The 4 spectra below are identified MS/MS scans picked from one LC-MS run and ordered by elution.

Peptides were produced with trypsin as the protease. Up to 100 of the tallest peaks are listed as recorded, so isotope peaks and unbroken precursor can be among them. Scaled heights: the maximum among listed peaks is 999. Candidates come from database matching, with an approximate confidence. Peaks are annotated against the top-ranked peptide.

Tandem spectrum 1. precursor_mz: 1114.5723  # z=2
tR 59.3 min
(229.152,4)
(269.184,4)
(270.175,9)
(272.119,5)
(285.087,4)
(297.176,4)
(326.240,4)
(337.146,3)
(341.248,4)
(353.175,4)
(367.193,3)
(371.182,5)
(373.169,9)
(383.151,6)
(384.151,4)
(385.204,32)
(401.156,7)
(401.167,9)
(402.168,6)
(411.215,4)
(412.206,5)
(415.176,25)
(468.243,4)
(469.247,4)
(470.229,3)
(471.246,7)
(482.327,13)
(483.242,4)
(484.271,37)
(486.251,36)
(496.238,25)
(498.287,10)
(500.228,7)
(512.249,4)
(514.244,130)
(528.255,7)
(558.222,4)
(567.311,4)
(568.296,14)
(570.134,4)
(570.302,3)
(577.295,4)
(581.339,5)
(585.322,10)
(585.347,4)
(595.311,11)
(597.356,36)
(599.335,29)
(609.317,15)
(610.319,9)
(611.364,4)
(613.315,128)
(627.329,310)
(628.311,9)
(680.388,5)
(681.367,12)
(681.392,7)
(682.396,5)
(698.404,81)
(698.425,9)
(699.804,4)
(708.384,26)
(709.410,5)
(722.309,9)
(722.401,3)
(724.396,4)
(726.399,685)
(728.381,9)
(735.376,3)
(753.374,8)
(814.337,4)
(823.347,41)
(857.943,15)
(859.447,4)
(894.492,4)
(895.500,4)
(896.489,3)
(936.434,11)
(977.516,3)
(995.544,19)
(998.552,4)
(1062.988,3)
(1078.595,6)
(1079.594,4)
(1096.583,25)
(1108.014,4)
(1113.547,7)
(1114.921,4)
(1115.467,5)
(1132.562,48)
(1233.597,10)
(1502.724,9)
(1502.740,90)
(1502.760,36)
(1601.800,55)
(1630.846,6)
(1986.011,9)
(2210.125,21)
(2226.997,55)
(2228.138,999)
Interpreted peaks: b7 726.40, b6 627.33, b5 514.24, y13 1502.74, a7 698.40, y14 1601.80, y9 1132.56, y6 823.35, a5 486.25, int. DGVI 385.20, a6 599.34, b7-H2O 708.38, b5-H2O 496.24, b11 1096.58, b4 415.18, b10 995.54, b6-H2O 609.32, y15++ 857.94, y7 936.43, y10 1233.60, y18 1986.01, b6-H2O iso1 610.32, y5 722.31, int. DGV 272.12, b9 894.49, b9 iso1 895.50, int. PATTP 468.24, int. PATTPV 567.31, b10-H2O 977.52
ID: IEDGVIVPATTPVITC(cam)QC(cam)VR
Est. probability: 90%
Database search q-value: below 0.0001
Measured neutral mass: 2227.130 Da

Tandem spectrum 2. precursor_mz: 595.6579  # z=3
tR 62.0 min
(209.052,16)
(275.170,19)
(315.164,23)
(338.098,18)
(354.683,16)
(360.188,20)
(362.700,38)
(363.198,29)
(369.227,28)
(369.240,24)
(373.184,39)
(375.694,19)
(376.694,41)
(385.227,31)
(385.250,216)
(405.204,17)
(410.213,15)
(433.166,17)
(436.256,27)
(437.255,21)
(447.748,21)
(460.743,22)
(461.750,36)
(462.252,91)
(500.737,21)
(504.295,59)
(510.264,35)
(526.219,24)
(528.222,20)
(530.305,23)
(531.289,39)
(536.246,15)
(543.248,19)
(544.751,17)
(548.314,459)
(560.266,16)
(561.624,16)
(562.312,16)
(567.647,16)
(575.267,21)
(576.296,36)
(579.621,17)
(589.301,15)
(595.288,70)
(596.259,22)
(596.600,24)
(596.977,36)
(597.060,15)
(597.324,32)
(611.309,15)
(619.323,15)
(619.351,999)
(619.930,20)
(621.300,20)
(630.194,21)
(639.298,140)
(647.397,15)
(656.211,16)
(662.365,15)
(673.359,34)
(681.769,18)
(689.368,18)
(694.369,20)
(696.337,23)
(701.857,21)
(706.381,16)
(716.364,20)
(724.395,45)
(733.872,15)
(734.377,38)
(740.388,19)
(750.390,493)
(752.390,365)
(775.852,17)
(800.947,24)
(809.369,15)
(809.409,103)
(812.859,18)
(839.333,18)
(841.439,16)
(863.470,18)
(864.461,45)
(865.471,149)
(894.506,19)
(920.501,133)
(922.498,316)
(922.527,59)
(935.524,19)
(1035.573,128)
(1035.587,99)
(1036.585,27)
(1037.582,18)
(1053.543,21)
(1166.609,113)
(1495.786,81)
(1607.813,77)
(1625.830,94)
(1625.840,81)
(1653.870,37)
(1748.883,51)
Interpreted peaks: y5 619.35, y6 750.39, y4 548.31, b7 752.39, b9 922.50, y3 385.25, b8 865.47, b6 639.30, y8 920.50, b11 1166.61, b10 1035.59, y13-H2O 1495.79, a7 724.40, b7++ 376.69, int. GLMA 373.18, y4-NH3 531.29, b7-H2O 734.38, y15-H2O 1653.87, b9++ 461.75, b5 510.26, b10 iso1 1036.59, y4-H2O 530.31, y8++ 460.74, b6-H2O 621.30, b14-H2O++ 740.39, y6++ 375.69, b10 iso2 1037.58, y7 863.47, b12++ 619.32, a6 611.31
ID: ITGHTELIGLMAYPIR
Est. probability: 99%
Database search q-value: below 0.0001
Measured neutral mass: 1783.952 Da

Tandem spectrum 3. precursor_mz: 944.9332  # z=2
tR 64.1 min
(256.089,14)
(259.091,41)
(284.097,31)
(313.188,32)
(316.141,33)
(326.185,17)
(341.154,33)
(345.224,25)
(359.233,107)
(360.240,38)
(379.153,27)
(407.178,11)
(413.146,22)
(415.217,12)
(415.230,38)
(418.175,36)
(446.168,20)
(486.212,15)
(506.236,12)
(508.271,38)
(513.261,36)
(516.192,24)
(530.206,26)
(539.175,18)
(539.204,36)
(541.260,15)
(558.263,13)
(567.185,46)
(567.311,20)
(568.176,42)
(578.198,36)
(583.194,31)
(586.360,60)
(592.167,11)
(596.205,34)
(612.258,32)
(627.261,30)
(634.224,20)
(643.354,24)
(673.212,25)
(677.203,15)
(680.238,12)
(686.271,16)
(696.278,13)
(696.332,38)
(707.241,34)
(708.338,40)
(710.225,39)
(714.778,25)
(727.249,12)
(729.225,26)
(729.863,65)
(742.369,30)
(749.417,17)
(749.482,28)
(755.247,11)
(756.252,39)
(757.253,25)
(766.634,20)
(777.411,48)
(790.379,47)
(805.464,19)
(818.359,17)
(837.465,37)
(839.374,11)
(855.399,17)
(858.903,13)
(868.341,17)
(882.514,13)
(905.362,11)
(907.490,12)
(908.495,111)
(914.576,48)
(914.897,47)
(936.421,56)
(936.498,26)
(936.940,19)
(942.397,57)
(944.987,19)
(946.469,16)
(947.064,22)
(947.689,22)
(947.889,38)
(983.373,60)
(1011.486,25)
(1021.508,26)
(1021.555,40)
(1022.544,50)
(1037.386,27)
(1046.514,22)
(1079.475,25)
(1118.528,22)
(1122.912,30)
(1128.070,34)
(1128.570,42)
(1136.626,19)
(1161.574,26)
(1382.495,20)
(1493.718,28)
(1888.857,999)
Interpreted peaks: p 1888.86, y3 359.23, y5 586.36, p-NH3++ 936.42, b5 567.19, y9 1021.56, y3 iso1 360.24, y6 749.42, b8 868.34, y15++ 858.90, y8 907.49, a7 727.25, b7 755.25
ID: GDAYC(cam)GMLNASYNLALR
Est. probability: 90%
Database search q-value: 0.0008
Measured neutral mass: 1887.852 Da

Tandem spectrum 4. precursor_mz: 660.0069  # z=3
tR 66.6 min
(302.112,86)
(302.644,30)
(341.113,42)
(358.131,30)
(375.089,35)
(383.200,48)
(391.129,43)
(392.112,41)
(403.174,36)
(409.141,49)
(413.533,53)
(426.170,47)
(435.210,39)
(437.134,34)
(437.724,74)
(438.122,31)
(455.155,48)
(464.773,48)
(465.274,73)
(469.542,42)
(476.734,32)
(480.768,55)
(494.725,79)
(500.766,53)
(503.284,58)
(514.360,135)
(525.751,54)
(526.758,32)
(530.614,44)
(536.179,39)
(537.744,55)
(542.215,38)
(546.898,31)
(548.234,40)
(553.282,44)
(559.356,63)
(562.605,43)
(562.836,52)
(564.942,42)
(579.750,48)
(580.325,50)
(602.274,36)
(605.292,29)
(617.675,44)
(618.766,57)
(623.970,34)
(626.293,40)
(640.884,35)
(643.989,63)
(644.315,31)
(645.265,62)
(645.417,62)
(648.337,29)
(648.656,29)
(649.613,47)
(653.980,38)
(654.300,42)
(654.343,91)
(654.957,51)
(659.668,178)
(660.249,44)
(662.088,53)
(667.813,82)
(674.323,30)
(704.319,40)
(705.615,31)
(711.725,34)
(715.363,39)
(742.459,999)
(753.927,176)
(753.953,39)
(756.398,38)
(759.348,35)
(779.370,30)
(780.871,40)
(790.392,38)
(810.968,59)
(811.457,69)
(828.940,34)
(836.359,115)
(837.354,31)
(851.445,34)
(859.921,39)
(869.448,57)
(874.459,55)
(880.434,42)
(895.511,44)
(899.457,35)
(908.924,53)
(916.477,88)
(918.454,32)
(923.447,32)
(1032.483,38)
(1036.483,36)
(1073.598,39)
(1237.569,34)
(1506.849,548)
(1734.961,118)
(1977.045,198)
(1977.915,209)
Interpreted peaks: y6 742.46, y12 1506.85, y12++ 753.93, y4 514.36, y14 1734.96, b7-H2O 836.36, p-NH3+++ 654.34, y15-NH3++ 916.48, y5 645.42, y13++ 810.97, b9++ 525.75, y9++ 562.84, b4-NH3 455.16, y7++ 464.77, int. PER 383.20, b3-NH3 341.11, b13-NH3++ 780.87, b9-H2O 1032.48, y10++ 640.88, b7-H2O iso1 837.35, b3 358.13
ID: ENNNPERPVWPMIILR
Est. probability: 99%
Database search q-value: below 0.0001
Measured neutral mass: 1976.999 Da